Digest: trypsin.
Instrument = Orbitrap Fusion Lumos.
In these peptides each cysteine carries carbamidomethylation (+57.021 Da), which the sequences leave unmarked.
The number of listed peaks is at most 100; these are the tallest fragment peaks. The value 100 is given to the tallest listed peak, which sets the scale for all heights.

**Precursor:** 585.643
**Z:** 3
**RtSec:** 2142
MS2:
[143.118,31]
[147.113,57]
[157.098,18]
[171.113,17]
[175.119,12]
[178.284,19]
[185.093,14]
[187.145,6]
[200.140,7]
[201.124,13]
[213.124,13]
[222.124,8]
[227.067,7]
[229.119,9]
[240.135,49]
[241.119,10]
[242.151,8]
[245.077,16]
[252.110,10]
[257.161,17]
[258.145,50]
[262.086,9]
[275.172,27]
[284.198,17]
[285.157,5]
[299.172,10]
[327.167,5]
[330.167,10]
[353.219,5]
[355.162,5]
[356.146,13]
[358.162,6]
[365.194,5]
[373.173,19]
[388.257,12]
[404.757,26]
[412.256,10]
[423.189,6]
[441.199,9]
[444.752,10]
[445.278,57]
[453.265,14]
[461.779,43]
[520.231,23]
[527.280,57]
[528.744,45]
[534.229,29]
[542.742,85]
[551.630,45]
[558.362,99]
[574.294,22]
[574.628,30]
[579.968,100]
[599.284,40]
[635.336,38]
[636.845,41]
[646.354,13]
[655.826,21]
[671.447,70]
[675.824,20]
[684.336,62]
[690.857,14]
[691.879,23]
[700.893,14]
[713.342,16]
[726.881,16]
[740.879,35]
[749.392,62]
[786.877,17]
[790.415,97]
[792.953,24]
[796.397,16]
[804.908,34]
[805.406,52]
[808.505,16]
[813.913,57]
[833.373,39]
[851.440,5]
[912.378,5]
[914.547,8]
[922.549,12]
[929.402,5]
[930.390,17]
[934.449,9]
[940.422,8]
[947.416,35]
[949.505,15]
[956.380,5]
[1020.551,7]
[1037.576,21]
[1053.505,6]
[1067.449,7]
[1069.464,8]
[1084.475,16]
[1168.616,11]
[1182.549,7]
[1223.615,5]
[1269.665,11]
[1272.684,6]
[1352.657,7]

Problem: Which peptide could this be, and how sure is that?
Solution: KEDLTMDNHLLGLQK
Assignment confidence: near certain, 99%
Competing matches: none close

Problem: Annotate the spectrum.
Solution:
- prec-NH3 3+, 579.968
- y(5), 558.362
- b(9) 2+, 542.742
- y(6), 671.447
- b(12) 2+, 684.336
- y(13) 2+, 749.392
- y(1), 147.113
- y(4), 445.278
- y(14) 2+, 813.913
- y(14)-NH3 2+, 805.406
- b(2), 258.145
- b(2)-H2O, 240.135
- y(8) 2+, 461.779
- b(10) 2+, 599.284
- b(7), 833.373
- y(11) 2+, 635.336
- b(8), 947.416
- b(13) 2+, 740.879
- b(14) 2+, 804.908
- LG-CO internal, 143.118
- b(9)-NH3 2+, 534.229
- y(2), 275.172
- y(7) 2+, 404.757
- y(12) 2+, 691.879
- b(11) 2+, 655.826
- y(9), 1037.576
- b(12)-NH3 2+, 675.824
- b(3), 373.173
- LLG internal, 284.198
- y(2)-H2O, 257.161
- LG internal, 171.113
- b(8)-NH3, 930.390
- b(14)-NH3 2+, 796.397
- ED internal, 245.077
- b(9), 1084.475
- y(7), 808.505
- y(8)-NH3 2+, 453.265
- b(3)-NH3, 356.146
- DL-CO internal, 201.124
- y(3), 388.257
- y(8), 922.549
- y(10), 1168.616
- y(11), 1269.665
- LGLQ internal, 412.256
- b(2)-NH3, 241.119
- NH internal, 252.110
- DLT internal, 330.167
- GLQ internal, 299.172
- DL internal, 229.119
- LQ internal, 242.151
- b(9)-NH3, 1067.449
- ED-H2O internal, 227.067
- y(9)-NH3, 1020.551
- EDL internal, 358.162
- b(8)-H2O, 929.402
- NHL internal, 365.194
- b(3)-H2O, 355.162